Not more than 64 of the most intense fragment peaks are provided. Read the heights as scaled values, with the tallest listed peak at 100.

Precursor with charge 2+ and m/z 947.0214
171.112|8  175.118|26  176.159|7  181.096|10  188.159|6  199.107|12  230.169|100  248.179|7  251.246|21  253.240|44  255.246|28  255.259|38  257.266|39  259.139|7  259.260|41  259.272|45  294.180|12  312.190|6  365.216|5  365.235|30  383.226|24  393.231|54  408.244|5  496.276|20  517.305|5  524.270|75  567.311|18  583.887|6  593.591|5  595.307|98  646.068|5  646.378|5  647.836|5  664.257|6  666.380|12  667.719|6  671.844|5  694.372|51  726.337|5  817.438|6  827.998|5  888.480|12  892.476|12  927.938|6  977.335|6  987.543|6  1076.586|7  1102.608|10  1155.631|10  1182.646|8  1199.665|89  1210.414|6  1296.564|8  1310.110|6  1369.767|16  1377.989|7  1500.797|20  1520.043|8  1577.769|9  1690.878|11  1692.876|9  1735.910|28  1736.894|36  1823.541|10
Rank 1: (tmt)-YMAVPTIAVNSAGITR, very strong
Modifications: a TMT 6/10/11-plex tag on the N-terminus; Elemental formula: C81[13C]4H142N21[15N]O24S; Monoisotopic mass: 1892.0393 Da; Precursor mass error: -5.8 ppm; Protein: (3R)-3-hydroxyacyl-CoA dehydrogenase (MGAL_10B084189, A0A8B6CCU6); Taxon: Mytilus galloprovincialis; Precursor neutral mass: 1892.028 Da; Order not shown by the fragments: V9-S11, A12-T15
What each peak is:
ion	m/z
tag ion	230.169
b3	595.307
y12	1199.665
b2	524.270
b1	393.231
b4	694.372
a1	365.235
y1	175.118
int(PTIA)	383.226
a2	496.276
y15	1500.797
a3	567.311
y14	1369.767
a4	666.380
y9	888.480
b6	892.476
int(PT)	199.107
int(PTI-H2O)	294.180
y11	1102.608
int(PT-H2O)	181.096
int(AV)	171.112
y12-NH3	1182.646
y2-NH3	259.139
b8	1076.586
b7-H2O	987.543
int(PTI)	312.190
y8	817.438
y5	517.305

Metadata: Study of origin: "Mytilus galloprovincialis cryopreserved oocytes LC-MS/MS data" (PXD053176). Source species: Mytilus galloprovincialis. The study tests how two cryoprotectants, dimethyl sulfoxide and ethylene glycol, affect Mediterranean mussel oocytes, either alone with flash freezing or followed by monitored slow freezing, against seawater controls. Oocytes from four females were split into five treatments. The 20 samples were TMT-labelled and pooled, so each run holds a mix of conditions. Sample details: material: oocytes; multiplexed conditions: seawater control, DMSO 1.5 M, ethylene glycol 1.5 M, each cryoprotectant with flash freezing or monitored slow freezing; fraction: 7. Proteolysis was carried out with trypsin. The spectra were recorded on LTQ Orbitrap Elite.